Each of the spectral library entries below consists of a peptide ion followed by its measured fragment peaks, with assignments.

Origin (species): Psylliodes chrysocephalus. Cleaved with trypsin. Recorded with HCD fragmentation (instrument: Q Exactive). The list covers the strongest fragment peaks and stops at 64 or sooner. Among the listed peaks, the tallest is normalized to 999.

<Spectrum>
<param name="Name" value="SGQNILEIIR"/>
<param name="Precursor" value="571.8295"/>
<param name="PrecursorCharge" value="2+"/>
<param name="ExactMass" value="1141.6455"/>
<mz>84.0450 84.0813 86.0970 101.0714 104.0533 110.0715 120.0809 129.1024 130.0866 136.0759 143.1178 145.0606 147.1128 159.0759 162.0875 173.1283 175.1189 183.1495 186.0874 191.1182 199.1805 200.1404 201.1231 204.1340 211.1446 215.1385 219.1127 228.1348 233.1646 240.1347 243.1079 243.1336 249.1237 255.1704 256.0924 272.1612 273.1185 274.1015 277.1182 288.2023 295.1663 312.1928 317.2180 370.1352 383.1553 387.1592 401.2869 439.2557 455.2295 456.2994 483.2187 490.7985 494.2713 500.2470 530.3297 616.3657 643.4137 663.3599 684.4304 688.3871 755.4704 756.4920 757.4858 870.5416</mz>
<rel_int>123 94 879 400 177 151 445 238 71 211 86 192 186 80 112 107 376 72 84 96 79 74 192 111 84 171 89 96 86 78 74 90 69 82 137 71 155 162 205 182 84 172 75 181 108 192 235 72 112 192 122 138 79 114 371 90 999 83 180 79 106 323 133 441</rel_int>
<ann>"imm E-H2O" "" "imm L/I" "imm Q" "" "" "" "" "" "" "" "b2" "" "" "" "" "y1" "" "int GQ" "" "" "int NI-CO" "" "" "" "int LE-CO" "" "int NI" "" "" "int QN" "int LE" "" "" "b3-NH3" "" "b3" "" "" "y2" "" "" "" "b4-NH3" "" "b4" "y3" "" "" "" "b5-NH3" "y8-H2O^2" "" "b5" "y4" "" "y5" "" "" "" "" "y6" "" "y7"</ann>
</Spectrum>
Match probability: 99%